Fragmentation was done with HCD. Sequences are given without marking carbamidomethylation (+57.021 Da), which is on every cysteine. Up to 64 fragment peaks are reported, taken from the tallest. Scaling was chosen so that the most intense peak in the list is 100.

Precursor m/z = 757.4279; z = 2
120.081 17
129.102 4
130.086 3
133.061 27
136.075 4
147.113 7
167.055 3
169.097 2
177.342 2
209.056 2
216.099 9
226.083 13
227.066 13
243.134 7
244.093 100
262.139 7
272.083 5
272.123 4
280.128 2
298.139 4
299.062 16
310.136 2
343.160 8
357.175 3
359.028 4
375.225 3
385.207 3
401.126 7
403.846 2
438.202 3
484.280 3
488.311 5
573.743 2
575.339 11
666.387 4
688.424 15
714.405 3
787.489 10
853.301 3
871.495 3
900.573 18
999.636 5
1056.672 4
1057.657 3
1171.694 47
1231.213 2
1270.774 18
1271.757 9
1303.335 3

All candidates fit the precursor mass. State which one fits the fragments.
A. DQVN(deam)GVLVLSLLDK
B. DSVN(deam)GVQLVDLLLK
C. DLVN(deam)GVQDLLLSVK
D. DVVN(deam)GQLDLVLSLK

A, that is, DQVN(deam)GVLVLSLLDK. Series b and y, matched ions: 14 for A, 1 for B, 2 for C and 3 for D.

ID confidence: 99%
Peak annotations:
  147.113 y1
  262.139 y2
  375.225 y3
  488.311 y4
  575.339 y5
  688.424 y6
  787.489 y7
  900.573 y8
  999.636 y9
  1056.672 y10
  1171.694 y11
  1270.774 y12
  244.093 b2
  343.160 b3
  129.102 y1-18
  130.086 y1-17
  226.083 b2-18
  227.066 b2-17
  216.099 a2
  272.123 int. VN(deam)G
  385.207 int. N(deam)GVL